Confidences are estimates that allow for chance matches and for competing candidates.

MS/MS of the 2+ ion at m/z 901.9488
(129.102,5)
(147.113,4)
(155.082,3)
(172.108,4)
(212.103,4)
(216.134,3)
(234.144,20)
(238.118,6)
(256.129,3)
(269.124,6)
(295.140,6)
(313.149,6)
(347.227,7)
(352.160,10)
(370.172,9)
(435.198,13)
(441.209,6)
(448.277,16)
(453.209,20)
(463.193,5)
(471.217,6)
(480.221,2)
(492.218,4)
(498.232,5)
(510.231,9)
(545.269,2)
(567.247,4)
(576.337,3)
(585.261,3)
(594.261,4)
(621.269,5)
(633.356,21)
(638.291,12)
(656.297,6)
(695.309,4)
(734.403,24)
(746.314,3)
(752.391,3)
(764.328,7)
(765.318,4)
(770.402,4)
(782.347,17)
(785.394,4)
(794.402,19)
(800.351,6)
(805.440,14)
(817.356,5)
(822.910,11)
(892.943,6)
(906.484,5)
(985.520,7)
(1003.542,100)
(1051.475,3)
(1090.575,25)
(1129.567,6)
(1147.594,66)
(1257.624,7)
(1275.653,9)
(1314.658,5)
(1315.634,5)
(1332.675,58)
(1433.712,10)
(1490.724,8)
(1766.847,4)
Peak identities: 129.102 y1-H2O, 147.113 y1, 155.082 int(GP), 212.103 int(GGP), 216.134 y2-H2O, 234.144 y2, 238.118 int(PGT-H2O), 256.129 int(PGT), 269.124 int(GGPG), 295.140 b4-H2O, 313.149 b4, 347.227 y3, 352.160 b5-H2O, 370.172 b5, 441.209 int(PGTGQ), 448.277 y4, 453.209 b6-H2O, 471.217 b6, 498.232 int(PGTGQG), 510.231 b7-H2O, 576.337 y5, 633.356 y6, 638.291 b8-H2O, 656.297 b8, 695.309 b9-H2O, 734.403 y7, 782.347 b10-H2O, 785.394 y17-H2O++, 794.402 y17++, 800.351 b10, 805.440 y8, 822.910 y18++, 892.943 precursor-H2O++, 906.484 y9, 985.520 y10-H2O, 1003.542 y10, 1051.475 b13-H2O, 1090.575 y11, 1129.567 y12-H2O, 1147.594 y12, 1257.624 y13-H2O, 1275.653 y13, 1314.658 y14-H2O, 1315.634 y14-NH3, 1332.675 y14, 1433.712 y15, 1490.724 y16
Sequences that fit:
1) TGGPGTGQGSPTATGQTISK, 99%
Modified residues: none; Calculated monoisotopic mass: 1801.8806 Da; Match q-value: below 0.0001; Protein match: Serine/threonine-protein phosphatase 2A activator (SMACR_02986, A0A8S8ZUS2); Taxon: Sordaria macrospora; Precursor neutral mass: 1801.883 Da

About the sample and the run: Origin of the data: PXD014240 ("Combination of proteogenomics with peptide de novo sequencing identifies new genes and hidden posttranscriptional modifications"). Organism(s): Sordaria macrospora. Conditions of this sample: strain: R19027 (wild type); genotype: wild type; genome: PRJNA391581; material: mycelium; time: 7 days; medium: BMM liquid medium; method: trypsin digestion, pH 8. enzyme=trypsin.